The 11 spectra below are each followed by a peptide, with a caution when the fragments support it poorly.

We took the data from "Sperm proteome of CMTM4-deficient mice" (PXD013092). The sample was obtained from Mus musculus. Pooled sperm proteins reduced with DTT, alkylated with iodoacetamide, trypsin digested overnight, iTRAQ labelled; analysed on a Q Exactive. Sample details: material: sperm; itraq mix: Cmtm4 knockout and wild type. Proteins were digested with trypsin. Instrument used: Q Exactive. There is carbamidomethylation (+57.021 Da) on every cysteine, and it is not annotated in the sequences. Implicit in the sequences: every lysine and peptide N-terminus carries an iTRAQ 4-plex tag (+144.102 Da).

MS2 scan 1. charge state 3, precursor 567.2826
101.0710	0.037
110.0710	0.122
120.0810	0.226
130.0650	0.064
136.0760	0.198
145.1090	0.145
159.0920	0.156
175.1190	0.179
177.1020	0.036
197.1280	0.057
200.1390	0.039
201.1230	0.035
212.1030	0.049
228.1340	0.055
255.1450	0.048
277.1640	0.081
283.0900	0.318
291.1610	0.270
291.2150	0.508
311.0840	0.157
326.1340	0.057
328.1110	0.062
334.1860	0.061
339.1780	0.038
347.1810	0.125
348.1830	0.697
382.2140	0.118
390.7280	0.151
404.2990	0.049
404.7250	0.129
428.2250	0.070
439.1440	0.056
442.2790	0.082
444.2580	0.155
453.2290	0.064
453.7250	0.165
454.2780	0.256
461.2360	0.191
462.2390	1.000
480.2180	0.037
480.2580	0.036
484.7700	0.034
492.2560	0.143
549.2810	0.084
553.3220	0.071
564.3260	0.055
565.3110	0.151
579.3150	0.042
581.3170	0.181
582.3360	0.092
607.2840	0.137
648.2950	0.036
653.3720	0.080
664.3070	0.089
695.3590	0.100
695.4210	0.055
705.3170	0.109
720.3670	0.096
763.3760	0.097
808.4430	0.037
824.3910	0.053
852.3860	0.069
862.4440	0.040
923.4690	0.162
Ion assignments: -
ID: no peptide assigned

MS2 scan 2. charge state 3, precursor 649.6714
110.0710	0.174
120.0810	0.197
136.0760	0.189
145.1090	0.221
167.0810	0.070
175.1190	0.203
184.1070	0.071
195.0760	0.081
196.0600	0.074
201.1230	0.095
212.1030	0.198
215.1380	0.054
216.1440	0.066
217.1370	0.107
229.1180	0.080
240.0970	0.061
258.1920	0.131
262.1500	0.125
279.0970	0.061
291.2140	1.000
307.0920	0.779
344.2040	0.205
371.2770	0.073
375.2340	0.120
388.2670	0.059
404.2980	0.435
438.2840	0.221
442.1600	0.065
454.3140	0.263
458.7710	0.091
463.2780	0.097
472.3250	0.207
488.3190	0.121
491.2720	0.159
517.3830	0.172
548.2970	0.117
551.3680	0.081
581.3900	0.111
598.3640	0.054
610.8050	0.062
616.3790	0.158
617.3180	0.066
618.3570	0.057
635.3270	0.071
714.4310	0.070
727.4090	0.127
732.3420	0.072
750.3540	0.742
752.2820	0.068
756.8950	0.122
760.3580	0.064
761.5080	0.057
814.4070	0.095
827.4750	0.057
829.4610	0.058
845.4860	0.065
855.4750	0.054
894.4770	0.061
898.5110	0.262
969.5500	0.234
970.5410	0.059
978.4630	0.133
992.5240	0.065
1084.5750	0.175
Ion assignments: -
ID: not identified

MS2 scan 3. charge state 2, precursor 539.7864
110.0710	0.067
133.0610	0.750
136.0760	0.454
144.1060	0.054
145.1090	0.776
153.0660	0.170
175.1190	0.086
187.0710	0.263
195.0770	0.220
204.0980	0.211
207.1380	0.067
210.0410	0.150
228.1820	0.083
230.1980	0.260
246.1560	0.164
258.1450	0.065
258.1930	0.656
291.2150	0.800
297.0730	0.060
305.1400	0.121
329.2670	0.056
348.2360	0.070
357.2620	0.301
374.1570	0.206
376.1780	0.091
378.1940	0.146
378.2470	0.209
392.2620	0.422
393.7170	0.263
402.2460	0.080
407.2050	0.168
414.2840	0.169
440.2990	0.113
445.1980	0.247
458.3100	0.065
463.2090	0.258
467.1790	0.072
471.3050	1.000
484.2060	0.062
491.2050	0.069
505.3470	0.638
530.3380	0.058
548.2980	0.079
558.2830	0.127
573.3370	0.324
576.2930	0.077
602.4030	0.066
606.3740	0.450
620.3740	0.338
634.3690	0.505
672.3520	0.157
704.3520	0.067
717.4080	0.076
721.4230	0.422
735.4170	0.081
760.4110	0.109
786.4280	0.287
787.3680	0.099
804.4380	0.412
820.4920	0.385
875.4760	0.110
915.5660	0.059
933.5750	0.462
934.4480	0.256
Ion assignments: -
ID: no peptide assigned

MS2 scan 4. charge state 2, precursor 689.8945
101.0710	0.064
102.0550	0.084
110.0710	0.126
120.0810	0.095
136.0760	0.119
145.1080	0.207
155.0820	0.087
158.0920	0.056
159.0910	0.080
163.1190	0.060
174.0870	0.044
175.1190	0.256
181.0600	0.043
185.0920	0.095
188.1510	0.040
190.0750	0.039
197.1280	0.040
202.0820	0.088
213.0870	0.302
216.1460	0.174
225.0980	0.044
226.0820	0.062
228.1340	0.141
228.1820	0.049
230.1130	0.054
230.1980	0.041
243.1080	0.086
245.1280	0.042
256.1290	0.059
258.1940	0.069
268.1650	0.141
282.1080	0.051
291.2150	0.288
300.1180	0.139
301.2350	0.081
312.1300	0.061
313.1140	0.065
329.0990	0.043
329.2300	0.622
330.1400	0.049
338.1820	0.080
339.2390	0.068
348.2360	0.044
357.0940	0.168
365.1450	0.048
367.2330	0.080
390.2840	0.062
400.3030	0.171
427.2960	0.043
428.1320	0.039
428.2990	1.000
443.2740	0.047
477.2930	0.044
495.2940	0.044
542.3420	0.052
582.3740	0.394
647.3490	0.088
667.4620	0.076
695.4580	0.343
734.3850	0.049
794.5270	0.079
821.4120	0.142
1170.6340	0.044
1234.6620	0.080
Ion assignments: -
ID: none found

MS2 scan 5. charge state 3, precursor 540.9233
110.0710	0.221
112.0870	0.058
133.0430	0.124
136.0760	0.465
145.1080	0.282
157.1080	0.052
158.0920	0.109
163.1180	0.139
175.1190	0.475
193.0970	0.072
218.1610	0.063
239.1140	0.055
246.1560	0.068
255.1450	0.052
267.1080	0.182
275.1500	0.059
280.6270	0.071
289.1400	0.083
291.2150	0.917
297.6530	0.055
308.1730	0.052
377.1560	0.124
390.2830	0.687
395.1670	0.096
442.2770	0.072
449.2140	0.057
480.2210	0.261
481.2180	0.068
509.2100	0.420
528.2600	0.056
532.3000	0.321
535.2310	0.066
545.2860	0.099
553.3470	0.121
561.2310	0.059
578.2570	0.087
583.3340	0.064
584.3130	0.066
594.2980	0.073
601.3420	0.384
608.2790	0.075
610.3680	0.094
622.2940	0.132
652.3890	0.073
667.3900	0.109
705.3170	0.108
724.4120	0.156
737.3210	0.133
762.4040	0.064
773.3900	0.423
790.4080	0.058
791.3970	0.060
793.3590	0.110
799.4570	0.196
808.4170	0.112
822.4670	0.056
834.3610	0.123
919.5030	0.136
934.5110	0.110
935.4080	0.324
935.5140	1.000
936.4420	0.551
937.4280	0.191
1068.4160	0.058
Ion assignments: -
ID: no peptide assigned

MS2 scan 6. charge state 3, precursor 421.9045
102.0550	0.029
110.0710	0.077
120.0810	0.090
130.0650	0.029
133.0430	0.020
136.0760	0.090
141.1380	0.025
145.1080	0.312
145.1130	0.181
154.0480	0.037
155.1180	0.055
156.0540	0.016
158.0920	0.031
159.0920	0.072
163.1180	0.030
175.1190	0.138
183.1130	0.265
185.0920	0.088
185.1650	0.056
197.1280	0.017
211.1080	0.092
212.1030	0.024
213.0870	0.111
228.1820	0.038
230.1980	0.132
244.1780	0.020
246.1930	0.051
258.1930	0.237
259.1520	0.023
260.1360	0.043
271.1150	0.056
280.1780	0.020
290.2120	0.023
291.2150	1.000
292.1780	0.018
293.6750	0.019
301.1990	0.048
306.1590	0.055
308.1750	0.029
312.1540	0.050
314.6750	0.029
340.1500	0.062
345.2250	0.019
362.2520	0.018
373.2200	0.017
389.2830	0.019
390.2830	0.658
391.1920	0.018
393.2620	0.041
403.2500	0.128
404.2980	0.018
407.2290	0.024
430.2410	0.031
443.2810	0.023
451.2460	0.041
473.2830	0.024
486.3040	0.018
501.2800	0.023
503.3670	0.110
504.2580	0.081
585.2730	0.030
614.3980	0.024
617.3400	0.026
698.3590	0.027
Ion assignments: -
ID: unidentified

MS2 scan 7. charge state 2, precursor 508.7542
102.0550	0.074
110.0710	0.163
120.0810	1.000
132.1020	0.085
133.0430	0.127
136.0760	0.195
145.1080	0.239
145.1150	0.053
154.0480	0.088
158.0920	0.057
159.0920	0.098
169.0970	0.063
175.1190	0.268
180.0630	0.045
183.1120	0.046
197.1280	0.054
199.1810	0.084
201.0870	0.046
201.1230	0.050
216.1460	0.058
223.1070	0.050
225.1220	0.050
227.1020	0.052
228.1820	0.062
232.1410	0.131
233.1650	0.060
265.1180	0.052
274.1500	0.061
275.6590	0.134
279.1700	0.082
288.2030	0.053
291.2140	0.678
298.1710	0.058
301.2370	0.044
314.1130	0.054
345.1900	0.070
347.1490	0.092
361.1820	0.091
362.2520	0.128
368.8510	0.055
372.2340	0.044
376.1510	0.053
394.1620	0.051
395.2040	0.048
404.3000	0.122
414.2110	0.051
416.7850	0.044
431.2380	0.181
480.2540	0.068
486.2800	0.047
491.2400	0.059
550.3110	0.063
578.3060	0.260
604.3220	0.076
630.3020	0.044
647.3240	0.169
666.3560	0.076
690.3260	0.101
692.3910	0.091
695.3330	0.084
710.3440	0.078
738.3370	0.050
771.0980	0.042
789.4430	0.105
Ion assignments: -
ID: unidentified

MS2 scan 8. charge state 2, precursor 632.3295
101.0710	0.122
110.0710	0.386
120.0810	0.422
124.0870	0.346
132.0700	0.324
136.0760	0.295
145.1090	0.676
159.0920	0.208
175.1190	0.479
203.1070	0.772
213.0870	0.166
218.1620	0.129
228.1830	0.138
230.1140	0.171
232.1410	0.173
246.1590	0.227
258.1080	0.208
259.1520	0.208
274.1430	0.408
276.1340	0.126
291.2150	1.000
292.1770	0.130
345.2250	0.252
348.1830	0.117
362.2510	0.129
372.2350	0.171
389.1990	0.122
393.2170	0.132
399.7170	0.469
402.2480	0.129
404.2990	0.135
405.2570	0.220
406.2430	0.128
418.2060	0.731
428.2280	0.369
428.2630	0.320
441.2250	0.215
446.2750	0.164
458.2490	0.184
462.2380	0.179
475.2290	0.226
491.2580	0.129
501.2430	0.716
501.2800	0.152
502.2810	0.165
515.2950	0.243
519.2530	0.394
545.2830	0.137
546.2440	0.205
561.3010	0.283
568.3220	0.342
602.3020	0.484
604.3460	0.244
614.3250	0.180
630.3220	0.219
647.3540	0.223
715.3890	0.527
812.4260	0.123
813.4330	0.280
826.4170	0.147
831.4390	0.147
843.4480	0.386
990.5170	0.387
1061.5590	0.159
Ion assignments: -
ID: unidentified

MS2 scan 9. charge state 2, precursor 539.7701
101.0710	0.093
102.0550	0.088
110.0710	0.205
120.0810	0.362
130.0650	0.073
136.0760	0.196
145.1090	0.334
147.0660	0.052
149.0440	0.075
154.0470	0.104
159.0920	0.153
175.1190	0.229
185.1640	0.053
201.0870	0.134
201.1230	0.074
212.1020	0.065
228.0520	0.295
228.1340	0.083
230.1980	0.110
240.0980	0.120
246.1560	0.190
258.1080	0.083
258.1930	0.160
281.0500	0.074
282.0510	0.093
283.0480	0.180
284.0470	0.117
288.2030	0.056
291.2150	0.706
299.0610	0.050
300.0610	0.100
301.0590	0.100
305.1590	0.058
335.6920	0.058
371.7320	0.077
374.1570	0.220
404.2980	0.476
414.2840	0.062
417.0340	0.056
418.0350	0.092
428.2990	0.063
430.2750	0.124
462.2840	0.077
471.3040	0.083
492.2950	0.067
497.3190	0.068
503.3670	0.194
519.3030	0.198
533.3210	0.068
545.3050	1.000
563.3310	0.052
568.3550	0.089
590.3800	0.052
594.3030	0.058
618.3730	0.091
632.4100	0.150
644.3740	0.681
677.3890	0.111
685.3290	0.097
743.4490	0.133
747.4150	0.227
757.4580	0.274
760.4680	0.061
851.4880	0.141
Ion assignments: -
ID: unknown

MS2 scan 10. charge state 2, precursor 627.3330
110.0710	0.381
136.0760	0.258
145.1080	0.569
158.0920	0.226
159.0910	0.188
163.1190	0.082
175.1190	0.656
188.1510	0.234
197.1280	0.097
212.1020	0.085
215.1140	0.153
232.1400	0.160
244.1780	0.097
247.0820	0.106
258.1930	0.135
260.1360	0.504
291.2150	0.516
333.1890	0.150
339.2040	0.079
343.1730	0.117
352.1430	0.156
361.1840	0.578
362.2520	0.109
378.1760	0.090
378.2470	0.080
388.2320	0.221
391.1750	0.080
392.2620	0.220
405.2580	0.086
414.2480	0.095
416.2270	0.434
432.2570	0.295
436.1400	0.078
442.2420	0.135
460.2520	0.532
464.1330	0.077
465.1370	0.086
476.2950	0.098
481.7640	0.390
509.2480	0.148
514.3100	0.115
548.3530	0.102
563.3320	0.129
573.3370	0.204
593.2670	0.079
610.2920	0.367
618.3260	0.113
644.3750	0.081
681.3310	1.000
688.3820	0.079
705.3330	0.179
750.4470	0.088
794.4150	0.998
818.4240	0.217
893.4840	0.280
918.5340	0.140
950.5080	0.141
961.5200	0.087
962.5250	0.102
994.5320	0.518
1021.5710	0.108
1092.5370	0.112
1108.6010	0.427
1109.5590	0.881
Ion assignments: -
ID: no peptide assigned

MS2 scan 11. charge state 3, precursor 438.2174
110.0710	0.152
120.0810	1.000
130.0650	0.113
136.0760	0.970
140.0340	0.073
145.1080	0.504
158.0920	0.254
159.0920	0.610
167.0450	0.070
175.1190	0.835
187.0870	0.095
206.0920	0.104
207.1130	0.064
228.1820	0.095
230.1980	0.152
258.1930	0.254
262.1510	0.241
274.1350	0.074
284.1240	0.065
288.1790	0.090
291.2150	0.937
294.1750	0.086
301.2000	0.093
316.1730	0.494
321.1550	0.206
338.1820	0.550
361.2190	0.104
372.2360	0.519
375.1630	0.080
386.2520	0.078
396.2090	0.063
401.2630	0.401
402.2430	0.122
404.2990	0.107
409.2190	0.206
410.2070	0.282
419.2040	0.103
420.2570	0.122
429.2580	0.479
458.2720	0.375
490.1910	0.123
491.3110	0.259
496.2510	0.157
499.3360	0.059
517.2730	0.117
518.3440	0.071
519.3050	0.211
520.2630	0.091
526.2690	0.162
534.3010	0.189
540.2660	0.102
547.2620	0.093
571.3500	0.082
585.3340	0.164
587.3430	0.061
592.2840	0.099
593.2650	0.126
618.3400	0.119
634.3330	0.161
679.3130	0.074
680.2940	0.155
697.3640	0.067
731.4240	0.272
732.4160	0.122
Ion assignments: -
ID: unassigned